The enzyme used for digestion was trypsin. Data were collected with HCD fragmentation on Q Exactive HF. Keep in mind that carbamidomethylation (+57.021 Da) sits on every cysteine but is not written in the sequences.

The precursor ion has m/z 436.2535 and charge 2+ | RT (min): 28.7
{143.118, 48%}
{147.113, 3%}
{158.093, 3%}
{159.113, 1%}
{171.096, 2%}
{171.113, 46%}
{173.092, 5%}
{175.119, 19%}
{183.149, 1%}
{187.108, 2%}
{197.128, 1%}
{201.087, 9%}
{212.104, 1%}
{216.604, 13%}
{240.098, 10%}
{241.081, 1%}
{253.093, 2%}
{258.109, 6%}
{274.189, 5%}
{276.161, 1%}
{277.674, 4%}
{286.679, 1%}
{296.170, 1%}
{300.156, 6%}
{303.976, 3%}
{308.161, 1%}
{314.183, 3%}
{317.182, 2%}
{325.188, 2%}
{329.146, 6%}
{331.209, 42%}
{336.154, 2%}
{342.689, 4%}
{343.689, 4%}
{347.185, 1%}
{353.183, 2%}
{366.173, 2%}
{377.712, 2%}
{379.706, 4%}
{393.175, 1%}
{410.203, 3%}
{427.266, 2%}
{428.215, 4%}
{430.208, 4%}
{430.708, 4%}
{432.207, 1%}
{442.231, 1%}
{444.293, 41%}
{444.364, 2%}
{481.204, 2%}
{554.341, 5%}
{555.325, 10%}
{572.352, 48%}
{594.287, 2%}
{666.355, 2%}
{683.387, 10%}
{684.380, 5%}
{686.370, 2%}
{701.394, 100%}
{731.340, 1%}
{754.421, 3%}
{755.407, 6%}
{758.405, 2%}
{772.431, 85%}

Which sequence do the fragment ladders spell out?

The precursor at m/z 436.2535, charge 2+, has a neutral mass of 870.492 Da.

The y series goes from the C-terminus, and its starting value is water plus a proton (19.018):
y1 175.119: +156.101 = R
y2 274.189: +99.070 = V
y3 331.209: +57.020 = G
y4 444.293: +113.084 = L/I
y5 572.352: +128.059 = Q
y6 701.394: +129.042 = E
y7 772.431: +71.037 = A
Last y ion to whole peptide (MH+): 99.07 = V

Starting from a proton (1.007), the b series reads from the N-terminus:
b2 171.113: +170.106 = a gap that could be A + V, or G + L/I
b3 300.156: +129.043 = E
b4 428.215: +128.059 = Q

VAEQLGVR is the matched peptide, and its calculated mass is 870.492 Da. The steps do not tell L from I, so the letters chosen there are not shown by the ladders.

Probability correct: 99%
Annotation: a2 143.118, y1-NH3 158.093, b2 171.113, int. AE-CO 173.092, y1 175.119, int. AE 201.087, int. EQ-H2O 240.098, int. EQ 258.109, y2 274.189, y5^2 286.679, b3 300.156, y3-NH3 314.183, int. AEQ 329.146, y3 331.209, y6-NH3^2 342.689, y7-H2O^2 377.712, b4-H2O 410.203, y4-NH3 427.266, b4 428.215, int. AEQL 442.231, y4 444.293, y5-NH3 555.325, y5 572.352, y6-H2O 683.387, y6 701.394, y7-H2O 754.421, y7-NH3 755.407, y7 772.431